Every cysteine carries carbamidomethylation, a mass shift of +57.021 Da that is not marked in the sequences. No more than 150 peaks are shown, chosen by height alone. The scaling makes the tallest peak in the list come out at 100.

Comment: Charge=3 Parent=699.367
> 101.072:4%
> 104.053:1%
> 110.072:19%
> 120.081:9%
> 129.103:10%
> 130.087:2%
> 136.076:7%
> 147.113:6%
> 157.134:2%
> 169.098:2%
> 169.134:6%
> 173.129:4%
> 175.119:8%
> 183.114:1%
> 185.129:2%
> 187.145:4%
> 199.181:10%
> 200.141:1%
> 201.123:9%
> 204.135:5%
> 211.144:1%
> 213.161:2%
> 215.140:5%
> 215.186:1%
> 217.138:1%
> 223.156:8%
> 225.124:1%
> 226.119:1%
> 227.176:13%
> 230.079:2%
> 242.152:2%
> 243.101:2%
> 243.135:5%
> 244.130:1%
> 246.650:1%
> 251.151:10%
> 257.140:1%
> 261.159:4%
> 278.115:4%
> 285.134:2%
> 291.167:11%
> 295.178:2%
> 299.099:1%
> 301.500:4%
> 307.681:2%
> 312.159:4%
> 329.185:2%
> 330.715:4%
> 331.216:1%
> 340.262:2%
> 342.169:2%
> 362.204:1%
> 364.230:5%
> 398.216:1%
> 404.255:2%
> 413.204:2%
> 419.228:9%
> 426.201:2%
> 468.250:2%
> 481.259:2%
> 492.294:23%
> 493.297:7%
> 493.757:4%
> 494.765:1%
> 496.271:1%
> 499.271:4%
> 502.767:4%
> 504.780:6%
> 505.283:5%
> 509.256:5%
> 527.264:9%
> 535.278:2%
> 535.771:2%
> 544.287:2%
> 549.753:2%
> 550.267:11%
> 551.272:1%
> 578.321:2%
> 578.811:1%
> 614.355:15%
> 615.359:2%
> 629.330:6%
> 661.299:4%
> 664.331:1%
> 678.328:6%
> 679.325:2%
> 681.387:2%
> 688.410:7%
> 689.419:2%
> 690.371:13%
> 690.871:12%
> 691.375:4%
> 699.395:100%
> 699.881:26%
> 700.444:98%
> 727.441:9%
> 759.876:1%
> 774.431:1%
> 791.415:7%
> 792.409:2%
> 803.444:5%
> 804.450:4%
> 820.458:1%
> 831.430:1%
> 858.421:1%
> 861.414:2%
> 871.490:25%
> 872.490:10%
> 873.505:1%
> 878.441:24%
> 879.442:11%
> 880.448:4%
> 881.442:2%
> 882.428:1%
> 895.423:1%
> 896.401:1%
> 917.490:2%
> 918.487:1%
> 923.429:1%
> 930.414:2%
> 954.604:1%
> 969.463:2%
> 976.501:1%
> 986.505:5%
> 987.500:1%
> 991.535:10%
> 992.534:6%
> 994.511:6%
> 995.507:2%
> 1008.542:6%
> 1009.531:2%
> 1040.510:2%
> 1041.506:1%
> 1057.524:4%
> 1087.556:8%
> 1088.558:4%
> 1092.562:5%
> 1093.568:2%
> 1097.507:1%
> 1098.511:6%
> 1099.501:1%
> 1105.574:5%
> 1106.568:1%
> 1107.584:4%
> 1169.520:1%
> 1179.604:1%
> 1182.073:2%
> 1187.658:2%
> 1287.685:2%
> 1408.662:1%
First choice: HILQPVDNSTISLQMGTNK
Probability: 0.99
Mods: none; Elemental formula: C89H150N26O30S; Calculated mass: 2095.0732 Da; Matched intensity: 33%; Protein match: Calponin (CNN3, A0A1L1RWF6); Position in protein: 233-251; Species: Gallus gallus; Neutral mass: 2095.079 Da; Residues the ladder does not order: H1-I2
Peak identities: 147.113 = y1 | 261.159 = y2 | 362.204 = y3 | 419.228 = y4 | 550.267 = y5 | 678.328 = y6 | 791.415 = y7 | 878.441 = y8 | 991.535 = y9 | 496.271 = y9²⁺ | 1092.562 = y10 | 1179.604 = y11 | 1408.662 = y13 | 251.151 = b2 | 364.230 = b3 | 492.294 = b4 | 246.650 = b4²⁺ | 295.178 = b5²⁺ | 688.410 = b6 | 803.444 = b7 | 917.490 = b8 | 502.767 = b9²⁺ | 1105.574 = b10 | 129.103 = y1-H2O | 130.087 = y1-NH3 | 244.130 = y2-NH3 | 661.299 = y6-NH3 | 861.414 = y8-NH3 | 858.421 = y16-NH3²⁺ | 986.505 = b9-H2O | 493.757 = b9-H2O²⁺ | 1087.556 = b10-H2O | 544.287 = b10-H2O²⁺ | 1287.685 = b12-H2O | 223.156 = a2 | 312.159 = internal PVD | 329.185 = internal SLQ | 426.201 = internal PVDN | 101.072 = immonium Q | 104.053 = immonium M | 110.072 = immonium H | 493.297 = b4 isotope | 551.272 = y5 isotope | 689.419 = b6 isotope | 804.450 = b7 isotope | 879.442 = y8 isotope | 880.448 = y8 2nd isotope | 918.487 = b8 isotope | 987.500 = b9-H2O isotope | 992.534 = y9 isotope | 1088.558 = b10-H2O isotope | 1093.568 = y10 isotope | 1106.568 = b10 isotope

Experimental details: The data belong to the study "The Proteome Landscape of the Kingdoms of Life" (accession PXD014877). Recorded for this sample: organism: Gallus gallus; fraction: high-pH fraction 7. Proteolysis: trypsin. The mass spectrometer used was Q Exactive, with HCD as the fragmentation method.